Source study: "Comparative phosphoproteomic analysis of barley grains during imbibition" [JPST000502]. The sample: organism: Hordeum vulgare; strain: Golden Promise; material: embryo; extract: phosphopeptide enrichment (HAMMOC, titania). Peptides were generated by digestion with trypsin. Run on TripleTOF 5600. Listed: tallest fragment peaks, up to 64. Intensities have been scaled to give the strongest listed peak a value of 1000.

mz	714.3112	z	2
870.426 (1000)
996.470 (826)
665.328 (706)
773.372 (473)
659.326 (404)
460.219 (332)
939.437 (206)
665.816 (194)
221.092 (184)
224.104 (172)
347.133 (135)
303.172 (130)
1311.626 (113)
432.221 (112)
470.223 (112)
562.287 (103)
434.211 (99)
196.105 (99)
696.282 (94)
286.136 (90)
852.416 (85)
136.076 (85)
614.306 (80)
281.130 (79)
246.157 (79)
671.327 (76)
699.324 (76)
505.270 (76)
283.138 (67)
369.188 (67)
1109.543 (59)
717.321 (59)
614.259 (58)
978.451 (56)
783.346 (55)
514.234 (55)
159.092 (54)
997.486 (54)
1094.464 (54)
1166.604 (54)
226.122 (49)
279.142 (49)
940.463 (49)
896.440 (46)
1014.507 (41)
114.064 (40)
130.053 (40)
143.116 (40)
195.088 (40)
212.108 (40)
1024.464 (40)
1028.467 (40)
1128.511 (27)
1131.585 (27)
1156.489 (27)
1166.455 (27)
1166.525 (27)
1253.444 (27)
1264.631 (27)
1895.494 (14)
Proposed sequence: YGLGS(ph)PGGPGAMGAR
How sure: firm
Modifications: phosphorylation on S5
Share of listed intensity explained: 66%
Bond coverage: 9 of 14
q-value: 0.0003
Measured neutral mass: 1426.608 Da
Peak labels:
136.076: imm Y
221.092: b(2)
246.157: y(2)
303.172: y(3)
434.211: y(4)
460.219: b(5)-H3PO4
470.223: y(11)-H3PO4(2+)
562.287: y(6)
659.326: y(7)
665.328: p-H3PO4(2+)
671.327: b(8)-H3PO4
699.324: y(8)-NH3
773.372: y(9)
870.426: y(10)
896.440: b(11)-H3PO4
939.437: y(11)-H3PO4
996.470: y(12)-H3PO4
1094.464: y(12)
1109.543: y(13)-H3PO4